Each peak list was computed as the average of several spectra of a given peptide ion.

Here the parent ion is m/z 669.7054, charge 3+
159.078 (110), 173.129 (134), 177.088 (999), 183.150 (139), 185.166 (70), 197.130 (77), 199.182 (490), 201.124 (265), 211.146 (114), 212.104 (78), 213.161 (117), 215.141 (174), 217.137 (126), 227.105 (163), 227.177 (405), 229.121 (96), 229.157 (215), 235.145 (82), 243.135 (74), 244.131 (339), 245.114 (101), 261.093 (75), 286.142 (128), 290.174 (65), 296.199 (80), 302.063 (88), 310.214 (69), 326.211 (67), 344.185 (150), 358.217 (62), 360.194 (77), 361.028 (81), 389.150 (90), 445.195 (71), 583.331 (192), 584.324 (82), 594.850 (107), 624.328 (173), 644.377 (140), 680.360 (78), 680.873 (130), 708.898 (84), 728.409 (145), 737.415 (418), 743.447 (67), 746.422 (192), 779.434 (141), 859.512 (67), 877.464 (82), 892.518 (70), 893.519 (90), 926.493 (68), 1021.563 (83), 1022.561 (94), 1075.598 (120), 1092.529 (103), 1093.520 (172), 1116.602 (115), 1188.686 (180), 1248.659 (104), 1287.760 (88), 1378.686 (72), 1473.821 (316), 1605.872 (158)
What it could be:
* LLMEQLPHLLVEGMLISA (99%)
Formula: C91H155N21O25S2; Theoretical neutral mass: 2006.0944 Da; Bonds covered: 10 of 17
Peak labels: y2-H2O (159.078), y2 (177.088), a2 (199.182), b2 (227.177), int VEG (286.142), y3 (290.174), b3 (358.217), int MEQ (389.150), b10++ (594.850), b11++ (644.377), b12++ (708.898), b6 (728.409), b13++ (737.415), b9 (1075.598), b10 (1188.686), b11 (1287.760), b13 (1473.821)

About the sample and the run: Material from Escherichia coli was analysed. How were the ions fragmented? By HCD.